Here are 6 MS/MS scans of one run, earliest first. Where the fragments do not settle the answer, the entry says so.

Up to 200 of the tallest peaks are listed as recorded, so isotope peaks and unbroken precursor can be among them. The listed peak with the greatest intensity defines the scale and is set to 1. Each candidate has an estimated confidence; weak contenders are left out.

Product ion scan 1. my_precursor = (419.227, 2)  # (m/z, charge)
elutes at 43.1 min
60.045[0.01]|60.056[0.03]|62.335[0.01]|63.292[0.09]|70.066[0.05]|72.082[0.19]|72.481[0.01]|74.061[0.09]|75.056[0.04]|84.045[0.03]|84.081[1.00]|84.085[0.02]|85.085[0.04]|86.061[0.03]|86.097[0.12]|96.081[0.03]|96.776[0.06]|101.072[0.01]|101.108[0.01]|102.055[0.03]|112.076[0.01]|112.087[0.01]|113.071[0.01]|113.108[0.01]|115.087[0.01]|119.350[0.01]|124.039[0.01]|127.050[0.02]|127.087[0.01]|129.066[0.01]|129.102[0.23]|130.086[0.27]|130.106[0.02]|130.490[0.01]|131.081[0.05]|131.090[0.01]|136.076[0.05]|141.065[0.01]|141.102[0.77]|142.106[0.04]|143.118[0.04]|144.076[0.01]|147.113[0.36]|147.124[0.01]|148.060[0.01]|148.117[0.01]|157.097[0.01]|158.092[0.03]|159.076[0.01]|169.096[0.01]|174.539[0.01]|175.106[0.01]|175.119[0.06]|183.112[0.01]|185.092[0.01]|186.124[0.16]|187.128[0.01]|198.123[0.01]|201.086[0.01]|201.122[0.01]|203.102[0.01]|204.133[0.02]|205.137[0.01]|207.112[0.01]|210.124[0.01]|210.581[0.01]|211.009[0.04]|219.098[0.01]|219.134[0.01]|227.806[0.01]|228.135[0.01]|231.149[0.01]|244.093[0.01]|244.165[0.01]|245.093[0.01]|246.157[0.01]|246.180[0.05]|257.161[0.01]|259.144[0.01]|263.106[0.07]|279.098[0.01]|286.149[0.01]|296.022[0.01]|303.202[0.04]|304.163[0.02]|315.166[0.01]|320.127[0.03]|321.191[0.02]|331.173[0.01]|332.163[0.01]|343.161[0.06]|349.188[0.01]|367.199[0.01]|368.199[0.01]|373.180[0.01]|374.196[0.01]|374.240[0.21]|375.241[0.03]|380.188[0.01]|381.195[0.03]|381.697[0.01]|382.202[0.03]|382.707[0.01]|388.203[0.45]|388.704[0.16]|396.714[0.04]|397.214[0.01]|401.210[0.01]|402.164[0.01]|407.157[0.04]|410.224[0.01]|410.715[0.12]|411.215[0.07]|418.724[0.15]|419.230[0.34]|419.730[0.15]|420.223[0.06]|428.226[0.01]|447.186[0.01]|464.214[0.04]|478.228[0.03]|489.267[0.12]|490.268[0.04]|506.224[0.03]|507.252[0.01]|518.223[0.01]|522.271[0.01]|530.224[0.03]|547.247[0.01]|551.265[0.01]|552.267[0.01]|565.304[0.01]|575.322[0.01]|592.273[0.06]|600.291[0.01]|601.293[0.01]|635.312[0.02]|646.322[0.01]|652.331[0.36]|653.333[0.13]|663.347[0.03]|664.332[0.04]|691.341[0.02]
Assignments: Imm-K-17 84.081, y6 652.331, y1 147.113, precursor(2+) 419.230, y1-17 130.086, y1-18 129.102, y4 374.240, Imm-V 72.082, b1 186.124, precursor(2+) 13C 419.730, y6 13C 653.333, precursor-17(2+) 410.715, y5 489.267, precursor-17(2+) 13C 411.215, internal DAGV 343.161, b5 592.273, y2 246.180, Imm-Y 136.076, y3 303.202, internal YDAG 407.157, Imm-K-17 13C 85.085, b3 464.214, y5 13C 490.268, a6 663.347, y4 13C 375.241, a2 321.191, y1-18 13C 130.106, b6 691.341, internal DAG 244.093, precursor-18(2+) 410.224, b2-17 332.163, b3-17 447.186, internal AGV 228.135, b4-17 518.223, y1 13C 148.117, b2-18 331.173, b2 349.188, b1 13C 187.128, Imm-K 101.108
Hits:
#1 [Carbamidomethyl]-KYDAGVK [0.75]
#2 K[Carbamidomethyl]YDAGVK [0.15]
These differ only in where the modification sits.

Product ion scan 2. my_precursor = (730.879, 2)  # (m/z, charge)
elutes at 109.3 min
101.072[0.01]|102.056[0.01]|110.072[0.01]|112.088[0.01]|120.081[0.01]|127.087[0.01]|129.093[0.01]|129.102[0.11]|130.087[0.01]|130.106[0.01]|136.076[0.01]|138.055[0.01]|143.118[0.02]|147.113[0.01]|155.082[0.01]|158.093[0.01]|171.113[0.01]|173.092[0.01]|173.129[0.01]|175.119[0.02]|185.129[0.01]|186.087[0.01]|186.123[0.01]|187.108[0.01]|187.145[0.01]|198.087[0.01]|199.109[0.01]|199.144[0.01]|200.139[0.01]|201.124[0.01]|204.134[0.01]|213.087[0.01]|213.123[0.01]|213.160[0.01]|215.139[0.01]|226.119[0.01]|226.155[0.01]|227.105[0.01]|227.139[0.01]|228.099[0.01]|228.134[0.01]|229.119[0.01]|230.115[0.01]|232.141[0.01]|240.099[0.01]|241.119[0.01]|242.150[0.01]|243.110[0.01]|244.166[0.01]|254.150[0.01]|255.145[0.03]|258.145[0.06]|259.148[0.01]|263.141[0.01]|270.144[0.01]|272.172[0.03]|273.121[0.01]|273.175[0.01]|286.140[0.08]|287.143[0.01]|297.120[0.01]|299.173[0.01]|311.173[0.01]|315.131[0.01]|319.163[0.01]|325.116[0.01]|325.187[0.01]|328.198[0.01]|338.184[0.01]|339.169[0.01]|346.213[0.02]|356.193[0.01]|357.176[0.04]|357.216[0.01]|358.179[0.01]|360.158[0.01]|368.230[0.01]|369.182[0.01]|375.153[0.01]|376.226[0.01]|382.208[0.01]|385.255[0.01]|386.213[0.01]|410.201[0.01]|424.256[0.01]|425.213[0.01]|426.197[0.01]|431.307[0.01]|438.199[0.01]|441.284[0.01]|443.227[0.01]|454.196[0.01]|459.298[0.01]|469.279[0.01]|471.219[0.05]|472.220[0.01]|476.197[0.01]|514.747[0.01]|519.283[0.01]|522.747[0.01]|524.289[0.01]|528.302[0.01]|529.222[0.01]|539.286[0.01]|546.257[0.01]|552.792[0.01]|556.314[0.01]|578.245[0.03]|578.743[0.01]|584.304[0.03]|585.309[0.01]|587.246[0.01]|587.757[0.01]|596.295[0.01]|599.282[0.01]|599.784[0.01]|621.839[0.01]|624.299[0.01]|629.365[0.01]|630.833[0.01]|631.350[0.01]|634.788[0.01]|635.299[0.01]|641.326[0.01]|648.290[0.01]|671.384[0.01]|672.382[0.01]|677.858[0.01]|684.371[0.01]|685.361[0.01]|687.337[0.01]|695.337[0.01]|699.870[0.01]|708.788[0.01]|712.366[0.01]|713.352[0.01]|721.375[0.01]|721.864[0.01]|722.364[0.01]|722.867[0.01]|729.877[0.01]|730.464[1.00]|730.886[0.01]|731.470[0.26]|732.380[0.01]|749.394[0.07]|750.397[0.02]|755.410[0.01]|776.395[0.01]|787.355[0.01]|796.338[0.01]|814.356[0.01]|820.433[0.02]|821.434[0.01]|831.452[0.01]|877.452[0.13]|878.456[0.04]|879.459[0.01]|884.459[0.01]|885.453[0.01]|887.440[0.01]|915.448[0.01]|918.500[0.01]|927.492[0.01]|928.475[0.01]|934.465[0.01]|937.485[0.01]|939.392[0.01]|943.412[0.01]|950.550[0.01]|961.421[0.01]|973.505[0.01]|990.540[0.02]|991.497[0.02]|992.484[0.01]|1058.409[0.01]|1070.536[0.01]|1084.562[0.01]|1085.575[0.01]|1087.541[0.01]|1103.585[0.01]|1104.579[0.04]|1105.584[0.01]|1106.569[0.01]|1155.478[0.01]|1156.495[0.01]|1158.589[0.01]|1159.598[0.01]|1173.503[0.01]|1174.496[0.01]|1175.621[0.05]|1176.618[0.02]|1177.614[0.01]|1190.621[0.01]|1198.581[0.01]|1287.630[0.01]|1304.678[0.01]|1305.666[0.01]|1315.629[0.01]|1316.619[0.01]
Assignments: y8 877.452, a1 129.102, b2 286.140, y6 749.394, a2 258.145, y11 1175.621, b4 471.219, y8 13C 878.456, y10 1104.579, b3 357.176, b5 584.304, y1 175.119, y9 990.540, y11 13C 1176.618, y7 820.433, y6 13C 750.397, internal IG-28 143.118, y10 13C 1105.584, y3 425.213, internal ANIG 356.193, a7 684.371, b6 641.326, a4 443.227, b4 13C 472.220, precursor-17(2+) 722.364, b7 712.366, internal NI-28 200.139, b2 13C 287.143, internal NI 228.134, b6-17 624.299, internal AN 186.087, y12-17 1287.630, y11-17 1158.589, Imm-Y 136.076, internal IGA 242.150, internal IG 171.113, b5 13C 585.309, Imm-Q 101.072, b3 13C 358.179, a1 13C 130.106, y7 13C 821.434, y2 338.184, y8 13C2 879.459, a2 13C 259.148, b3-18 339.169, b7-17 695.337, y1-17 158.093, Imm-R-17 112.088, internal VS 187.108, precursor-17(2+) 13C 722.867, y11 13C2 1177.614, y4 524.289, y11-17 13C 1159.598, internal EAN 315.131, internal ANI 299.173, Imm-E 102.056, b4-17 454.196, internal PQ 226.119, internal EAN-18 297.120, internal PQV 325.187, y10(2+) 552.792, y9-17 973.505
Hits:
#1 [Carbamidomethyl]-VEANIGAPQVSYR [0.60]
#2 other [0.40]

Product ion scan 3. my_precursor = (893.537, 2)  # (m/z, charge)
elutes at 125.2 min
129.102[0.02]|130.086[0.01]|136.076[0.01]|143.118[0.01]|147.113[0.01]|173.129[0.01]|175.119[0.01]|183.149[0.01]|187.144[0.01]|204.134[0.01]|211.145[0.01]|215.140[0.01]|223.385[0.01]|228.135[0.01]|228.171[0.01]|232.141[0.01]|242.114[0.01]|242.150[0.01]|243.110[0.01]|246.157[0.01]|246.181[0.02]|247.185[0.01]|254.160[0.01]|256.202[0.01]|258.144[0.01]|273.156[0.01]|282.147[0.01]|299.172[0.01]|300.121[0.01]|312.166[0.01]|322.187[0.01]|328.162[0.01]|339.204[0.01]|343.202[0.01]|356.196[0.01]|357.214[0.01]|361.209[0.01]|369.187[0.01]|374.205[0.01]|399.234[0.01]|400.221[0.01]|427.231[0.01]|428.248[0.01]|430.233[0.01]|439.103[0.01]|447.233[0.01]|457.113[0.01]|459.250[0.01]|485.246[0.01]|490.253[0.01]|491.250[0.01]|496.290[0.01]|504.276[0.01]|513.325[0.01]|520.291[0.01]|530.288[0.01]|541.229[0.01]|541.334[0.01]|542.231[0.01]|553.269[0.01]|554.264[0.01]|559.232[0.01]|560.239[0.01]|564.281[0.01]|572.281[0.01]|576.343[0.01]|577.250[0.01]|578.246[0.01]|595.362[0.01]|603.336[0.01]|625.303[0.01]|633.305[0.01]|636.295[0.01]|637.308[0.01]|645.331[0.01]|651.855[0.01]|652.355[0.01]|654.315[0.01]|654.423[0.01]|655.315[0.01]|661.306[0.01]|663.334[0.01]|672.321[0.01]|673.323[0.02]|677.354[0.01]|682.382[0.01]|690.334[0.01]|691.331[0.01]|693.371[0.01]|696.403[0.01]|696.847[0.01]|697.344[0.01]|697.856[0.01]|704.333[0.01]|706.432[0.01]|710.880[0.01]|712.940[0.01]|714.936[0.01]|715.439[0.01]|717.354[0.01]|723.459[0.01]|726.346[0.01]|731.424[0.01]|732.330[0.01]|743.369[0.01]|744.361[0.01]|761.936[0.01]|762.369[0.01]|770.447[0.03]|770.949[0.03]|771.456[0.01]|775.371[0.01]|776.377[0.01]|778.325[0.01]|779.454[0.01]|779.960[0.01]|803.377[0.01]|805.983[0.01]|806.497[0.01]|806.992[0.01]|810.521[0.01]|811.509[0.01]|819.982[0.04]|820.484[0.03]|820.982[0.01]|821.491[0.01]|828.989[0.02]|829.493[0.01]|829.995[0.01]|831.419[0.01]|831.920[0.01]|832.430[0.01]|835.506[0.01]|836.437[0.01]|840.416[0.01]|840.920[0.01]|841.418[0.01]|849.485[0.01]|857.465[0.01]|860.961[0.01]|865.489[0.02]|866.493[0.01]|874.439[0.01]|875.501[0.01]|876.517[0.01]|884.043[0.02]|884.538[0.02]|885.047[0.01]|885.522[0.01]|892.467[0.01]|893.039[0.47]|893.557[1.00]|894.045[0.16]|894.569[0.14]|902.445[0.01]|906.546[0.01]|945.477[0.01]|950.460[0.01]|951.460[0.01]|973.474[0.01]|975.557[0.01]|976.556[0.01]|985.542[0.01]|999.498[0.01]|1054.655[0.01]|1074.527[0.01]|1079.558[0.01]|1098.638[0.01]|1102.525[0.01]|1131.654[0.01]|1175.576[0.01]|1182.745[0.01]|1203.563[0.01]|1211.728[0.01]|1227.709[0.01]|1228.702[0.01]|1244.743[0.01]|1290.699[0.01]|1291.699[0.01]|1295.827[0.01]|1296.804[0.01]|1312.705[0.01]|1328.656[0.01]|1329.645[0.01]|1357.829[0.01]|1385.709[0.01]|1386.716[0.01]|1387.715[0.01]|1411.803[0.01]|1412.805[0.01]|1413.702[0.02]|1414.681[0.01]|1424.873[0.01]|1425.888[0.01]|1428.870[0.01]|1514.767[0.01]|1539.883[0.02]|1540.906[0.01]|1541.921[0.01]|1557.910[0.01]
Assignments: precursor(2+) 893.039, b14(2+) 819.982, b14(2+) 13C 820.484, b13(2+) 770.447, b13(2+) 13C 770.949, y2 246.181, precursor-18(2+) 13C 884.538, precursor-18(2+) 884.043, y1-18 129.102, b13 1539.883, y14(2+) 828.989, b14(2+) 13C2 820.982, precursor-18(2+) 13C2 885.047, y14(2+) 13C 829.493, b13(2+) 13C2 771.456, y3 361.209, b7 810.521, y13-17 1540.906, y12-17(2+) 706.432, y1 147.113, y13(2+) 779.454, y5 603.336, b12 1424.873, b5 541.334, y4 490.253, b12 13C 1425.888, b10 1182.745, y8 975.557, y12(2+) 714.936, y14(2+) 13C2 829.995, y13(2+) 13C 779.960, b3 357.214, b14(2+) 13C3 821.491, b11 1295.827, b6 654.423, y10 1244.743, y9 1131.654, b12(2+) 712.940, y12 1428.870, b2 228.171, y13-17 13C 1541.921, b4 428.248, y2 13C 247.185, y13 1557.910, b3-18 339.204, y11 1357.829, y1-17 130.086, y10-17 13C 1228.702, y3-18 343.202, y12(2+) 13C 715.439, b2-17 211.145, b9 1054.655, y10-17 1227.709, b13-17(2+) 761.936, y8 13C 976.556, y6 731.424
Hits:
#1 KVEAIIRPFKLEDVK via the M+1 peak [0.99]
Theoretical neutral mass: 1784.0560 Da | Intensity explained: 34% | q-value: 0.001 | Order not shown by the fragments: P8-F9

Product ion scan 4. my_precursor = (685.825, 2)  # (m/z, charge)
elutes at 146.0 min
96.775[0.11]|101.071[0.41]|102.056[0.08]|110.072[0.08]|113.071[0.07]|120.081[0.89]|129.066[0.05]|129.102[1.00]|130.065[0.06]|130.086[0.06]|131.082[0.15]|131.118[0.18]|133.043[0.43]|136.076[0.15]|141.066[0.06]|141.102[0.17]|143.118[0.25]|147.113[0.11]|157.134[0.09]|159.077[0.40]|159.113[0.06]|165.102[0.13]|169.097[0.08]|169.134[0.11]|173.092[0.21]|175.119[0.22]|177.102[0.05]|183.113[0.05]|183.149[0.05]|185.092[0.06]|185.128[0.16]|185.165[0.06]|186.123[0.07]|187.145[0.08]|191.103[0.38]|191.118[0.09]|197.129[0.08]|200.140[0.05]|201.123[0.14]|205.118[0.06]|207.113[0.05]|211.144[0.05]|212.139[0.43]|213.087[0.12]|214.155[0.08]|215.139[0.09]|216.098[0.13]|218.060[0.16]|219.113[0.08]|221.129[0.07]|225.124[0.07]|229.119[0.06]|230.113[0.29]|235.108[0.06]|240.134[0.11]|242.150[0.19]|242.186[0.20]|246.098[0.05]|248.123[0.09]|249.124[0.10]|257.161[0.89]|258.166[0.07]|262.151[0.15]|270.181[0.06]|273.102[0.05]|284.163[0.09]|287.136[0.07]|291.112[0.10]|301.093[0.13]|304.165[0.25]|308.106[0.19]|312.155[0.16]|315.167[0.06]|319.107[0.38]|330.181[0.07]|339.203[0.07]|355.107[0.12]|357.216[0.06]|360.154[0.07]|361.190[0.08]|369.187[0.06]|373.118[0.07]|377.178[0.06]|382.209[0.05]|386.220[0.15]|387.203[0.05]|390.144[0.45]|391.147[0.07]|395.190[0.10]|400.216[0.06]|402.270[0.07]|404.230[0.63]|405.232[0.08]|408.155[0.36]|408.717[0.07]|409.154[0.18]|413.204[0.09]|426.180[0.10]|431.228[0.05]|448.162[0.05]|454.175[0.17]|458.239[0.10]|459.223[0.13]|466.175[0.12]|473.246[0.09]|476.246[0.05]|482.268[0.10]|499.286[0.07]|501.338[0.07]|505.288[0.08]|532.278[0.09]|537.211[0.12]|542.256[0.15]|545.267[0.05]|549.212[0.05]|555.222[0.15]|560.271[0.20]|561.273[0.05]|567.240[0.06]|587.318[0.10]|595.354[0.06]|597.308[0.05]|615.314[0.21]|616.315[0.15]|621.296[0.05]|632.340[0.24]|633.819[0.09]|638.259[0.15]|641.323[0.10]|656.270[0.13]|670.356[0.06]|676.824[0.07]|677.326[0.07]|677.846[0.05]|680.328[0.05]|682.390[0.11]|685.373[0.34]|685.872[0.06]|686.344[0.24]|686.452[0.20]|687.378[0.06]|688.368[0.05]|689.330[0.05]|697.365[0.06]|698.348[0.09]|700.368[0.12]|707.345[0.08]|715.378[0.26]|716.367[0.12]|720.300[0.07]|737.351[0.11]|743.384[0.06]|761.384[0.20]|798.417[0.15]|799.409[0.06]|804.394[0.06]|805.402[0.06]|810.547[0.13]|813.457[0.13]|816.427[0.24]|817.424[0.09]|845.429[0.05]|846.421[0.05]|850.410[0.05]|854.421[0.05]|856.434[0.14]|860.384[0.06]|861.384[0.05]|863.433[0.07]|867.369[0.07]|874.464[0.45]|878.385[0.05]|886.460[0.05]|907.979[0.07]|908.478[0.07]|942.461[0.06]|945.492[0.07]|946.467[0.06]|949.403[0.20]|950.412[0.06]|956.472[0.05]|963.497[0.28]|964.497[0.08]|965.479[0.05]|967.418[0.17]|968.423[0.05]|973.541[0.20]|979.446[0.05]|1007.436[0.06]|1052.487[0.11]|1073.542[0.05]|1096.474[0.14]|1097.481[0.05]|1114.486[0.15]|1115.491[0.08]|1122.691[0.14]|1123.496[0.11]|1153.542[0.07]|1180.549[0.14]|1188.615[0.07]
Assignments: Imm-F 120.081, b2 257.161, b3 404.230, y4-18 390.144, Imm-C(cam) 133.043, a1 101.071, internal C[Carbamidomethyl]GT 319.107, y2 191.103, y4 408.155, y3-18 230.113, b8 963.497, b6 715.378, b7 816.427, y2-18 173.092, y9-18 949.403, internal PDVTF 560.271, internal TFC[Carbamidomethyl] 409.154, y9 967.418, internal PDV 312.155, y10 1114.486, b7-18 798.417, b3-18 386.220, y6-18 638.259, y5 555.222, y10-18 1096.474, b10 1180.549, internal FPDV 459.223, y6 656.270, y5-18 537.211, internal TFC[Carbamidomethyl]G 466.175, b2-17 240.134, b6-17 698.348, b8-18(2+) 473.246, y3 248.123, internal PDVT 413.204, b7 13C 817.424, b3 13C 405.232, b8 13C 964.497, y10 13C 1115.491, internal PDVTFC[Carbamidomethyl] 720.300, y4-18 13C 391.147, internal FPD 360.154, precursor-18(2+) 13C 677.326, b7(2+) 408.717, b2 13C 258.166, precursor-18(2+) 676.824, y9-18 13C 950.412, a6 687.378, b6-18 697.365, b8-17 946.467, y10-18 13C 1097.481, y9 13C 968.423, internal PDVTF 13C 561.273, b3-17 387.203, b1 129.066
Hits:
#1 [Carbamidomethyl]-AKFPDVTFC[Carbamidomethyl]GTA [0.55]
#2 AK[Carbamidomethyl]FPDVTFC[Carbamidomethyl]GTA [0.15]
#3 other [0.30]
These differ only in where the modification sits.

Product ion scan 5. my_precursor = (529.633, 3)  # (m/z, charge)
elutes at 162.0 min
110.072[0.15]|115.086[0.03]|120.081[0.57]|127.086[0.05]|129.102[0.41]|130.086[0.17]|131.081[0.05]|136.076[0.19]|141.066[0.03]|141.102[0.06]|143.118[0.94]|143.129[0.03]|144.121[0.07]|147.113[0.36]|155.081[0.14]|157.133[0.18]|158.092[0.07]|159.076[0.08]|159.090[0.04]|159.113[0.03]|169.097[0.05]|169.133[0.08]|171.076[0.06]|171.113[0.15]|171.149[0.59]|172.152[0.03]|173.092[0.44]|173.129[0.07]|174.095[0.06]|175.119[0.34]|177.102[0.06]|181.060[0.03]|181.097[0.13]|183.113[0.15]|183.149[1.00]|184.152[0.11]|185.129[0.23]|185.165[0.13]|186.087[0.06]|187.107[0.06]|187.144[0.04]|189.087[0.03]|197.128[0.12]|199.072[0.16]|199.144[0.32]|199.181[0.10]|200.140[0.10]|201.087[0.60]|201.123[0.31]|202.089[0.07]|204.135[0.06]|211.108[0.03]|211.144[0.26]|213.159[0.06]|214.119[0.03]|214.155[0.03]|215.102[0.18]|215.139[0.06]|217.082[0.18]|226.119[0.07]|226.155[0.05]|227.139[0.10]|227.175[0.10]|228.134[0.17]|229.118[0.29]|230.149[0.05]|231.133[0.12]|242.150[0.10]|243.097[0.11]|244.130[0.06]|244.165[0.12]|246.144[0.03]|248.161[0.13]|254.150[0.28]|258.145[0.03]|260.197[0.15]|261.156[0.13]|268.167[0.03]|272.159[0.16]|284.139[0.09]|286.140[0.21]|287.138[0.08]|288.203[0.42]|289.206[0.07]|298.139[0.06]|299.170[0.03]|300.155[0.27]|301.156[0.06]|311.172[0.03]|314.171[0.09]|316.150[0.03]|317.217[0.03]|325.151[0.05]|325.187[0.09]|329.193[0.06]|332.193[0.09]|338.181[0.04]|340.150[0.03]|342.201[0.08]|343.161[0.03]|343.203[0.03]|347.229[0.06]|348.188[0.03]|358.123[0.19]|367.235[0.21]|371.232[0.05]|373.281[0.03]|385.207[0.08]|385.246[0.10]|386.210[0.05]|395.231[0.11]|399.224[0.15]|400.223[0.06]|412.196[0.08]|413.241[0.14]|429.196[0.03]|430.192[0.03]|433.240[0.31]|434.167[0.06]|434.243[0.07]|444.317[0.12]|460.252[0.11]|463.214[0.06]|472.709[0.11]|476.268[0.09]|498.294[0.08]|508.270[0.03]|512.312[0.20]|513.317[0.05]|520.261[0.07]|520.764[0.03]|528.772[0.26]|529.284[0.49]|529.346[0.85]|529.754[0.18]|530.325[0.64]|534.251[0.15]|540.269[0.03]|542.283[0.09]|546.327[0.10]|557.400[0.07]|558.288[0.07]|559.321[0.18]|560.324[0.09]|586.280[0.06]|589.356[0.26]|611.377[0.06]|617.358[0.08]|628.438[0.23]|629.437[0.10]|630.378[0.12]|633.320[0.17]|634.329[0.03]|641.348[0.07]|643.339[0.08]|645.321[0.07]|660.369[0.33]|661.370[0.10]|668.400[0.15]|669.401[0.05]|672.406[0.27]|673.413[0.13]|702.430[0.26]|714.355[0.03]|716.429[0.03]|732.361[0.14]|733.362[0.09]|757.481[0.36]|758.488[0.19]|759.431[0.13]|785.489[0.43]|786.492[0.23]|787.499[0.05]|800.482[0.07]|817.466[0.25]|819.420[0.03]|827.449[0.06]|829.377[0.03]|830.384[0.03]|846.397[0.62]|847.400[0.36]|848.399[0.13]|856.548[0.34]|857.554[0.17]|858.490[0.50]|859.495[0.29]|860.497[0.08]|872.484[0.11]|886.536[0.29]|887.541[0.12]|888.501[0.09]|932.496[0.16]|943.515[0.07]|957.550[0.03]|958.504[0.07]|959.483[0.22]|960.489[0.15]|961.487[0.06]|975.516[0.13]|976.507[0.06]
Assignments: a2 143.118, y1-18 129.102, y1 147.113, y6 660.369, y4 433.240, b3 286.140, b5 512.312, y1-17 130.086, b4 399.224, b2 171.113, y2 261.156, y9 975.516, y7 759.431, y5 546.327, y6 13C 661.370, y3 332.193, y6-17 643.339, a2 13C 144.121, y4 13C 434.243, b6 611.377, y2-17 244.130, b8 827.449, y2(2+) 131.081, a4 371.232, b5 13C 513.317, a3 258.145
Hits:
#1 VADLLVSEVNITANK via the M+1 peak [0.99]
Theoretical neutral mass: 1584.8723 Da | Intensity explained: 15% | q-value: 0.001 | Order not shown by the fragments: V1-A2, S7-E8

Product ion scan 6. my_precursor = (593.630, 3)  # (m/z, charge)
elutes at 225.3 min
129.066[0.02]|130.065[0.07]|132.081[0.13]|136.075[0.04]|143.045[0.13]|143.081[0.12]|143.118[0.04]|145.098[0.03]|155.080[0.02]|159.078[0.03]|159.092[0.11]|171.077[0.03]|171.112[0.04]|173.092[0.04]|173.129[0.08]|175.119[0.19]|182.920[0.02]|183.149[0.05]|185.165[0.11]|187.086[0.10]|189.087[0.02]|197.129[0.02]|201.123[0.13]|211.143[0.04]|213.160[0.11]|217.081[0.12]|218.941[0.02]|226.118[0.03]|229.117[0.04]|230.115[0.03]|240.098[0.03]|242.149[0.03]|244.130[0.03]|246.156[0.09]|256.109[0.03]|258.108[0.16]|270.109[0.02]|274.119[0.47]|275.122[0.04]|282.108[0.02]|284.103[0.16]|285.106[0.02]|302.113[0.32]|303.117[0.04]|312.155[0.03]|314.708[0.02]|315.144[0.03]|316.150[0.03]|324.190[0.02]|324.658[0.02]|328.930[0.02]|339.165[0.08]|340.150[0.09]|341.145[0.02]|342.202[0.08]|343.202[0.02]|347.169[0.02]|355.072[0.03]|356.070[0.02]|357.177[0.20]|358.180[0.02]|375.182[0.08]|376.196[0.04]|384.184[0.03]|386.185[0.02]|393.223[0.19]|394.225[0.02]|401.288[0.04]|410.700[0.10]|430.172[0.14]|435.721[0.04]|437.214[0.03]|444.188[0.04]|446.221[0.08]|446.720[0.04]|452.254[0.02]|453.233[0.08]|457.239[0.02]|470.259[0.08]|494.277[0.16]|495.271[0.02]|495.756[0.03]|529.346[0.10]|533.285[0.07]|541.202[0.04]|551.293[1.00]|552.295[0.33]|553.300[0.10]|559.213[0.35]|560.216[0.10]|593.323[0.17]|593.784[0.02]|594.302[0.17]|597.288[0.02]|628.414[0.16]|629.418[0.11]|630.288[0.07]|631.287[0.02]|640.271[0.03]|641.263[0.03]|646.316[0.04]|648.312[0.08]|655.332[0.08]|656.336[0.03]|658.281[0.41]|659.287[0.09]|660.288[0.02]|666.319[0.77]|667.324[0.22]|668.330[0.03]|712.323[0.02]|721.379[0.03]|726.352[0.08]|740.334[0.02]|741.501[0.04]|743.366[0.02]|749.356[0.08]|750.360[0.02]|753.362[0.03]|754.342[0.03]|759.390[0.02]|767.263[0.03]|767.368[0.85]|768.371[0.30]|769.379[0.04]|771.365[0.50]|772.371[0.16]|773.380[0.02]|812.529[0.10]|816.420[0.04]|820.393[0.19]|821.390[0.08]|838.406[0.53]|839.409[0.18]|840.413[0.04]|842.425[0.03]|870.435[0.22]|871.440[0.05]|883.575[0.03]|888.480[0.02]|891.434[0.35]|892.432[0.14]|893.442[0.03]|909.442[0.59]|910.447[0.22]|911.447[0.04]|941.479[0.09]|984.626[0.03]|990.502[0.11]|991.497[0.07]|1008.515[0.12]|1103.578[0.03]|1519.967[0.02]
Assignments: no ion series assigned
Hits: no confident match

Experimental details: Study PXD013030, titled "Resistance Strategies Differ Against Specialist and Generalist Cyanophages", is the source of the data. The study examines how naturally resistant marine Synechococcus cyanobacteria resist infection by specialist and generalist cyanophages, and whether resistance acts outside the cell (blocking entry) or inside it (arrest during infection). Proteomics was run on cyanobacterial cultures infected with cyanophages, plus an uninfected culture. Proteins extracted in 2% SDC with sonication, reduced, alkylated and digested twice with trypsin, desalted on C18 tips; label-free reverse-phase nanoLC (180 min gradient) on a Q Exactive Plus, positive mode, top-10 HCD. Conditions of this sample: organism: Synechococcus; treatment: cyanophage infection. Cleaved with trypsin. How were the ions fragmented? By HCD.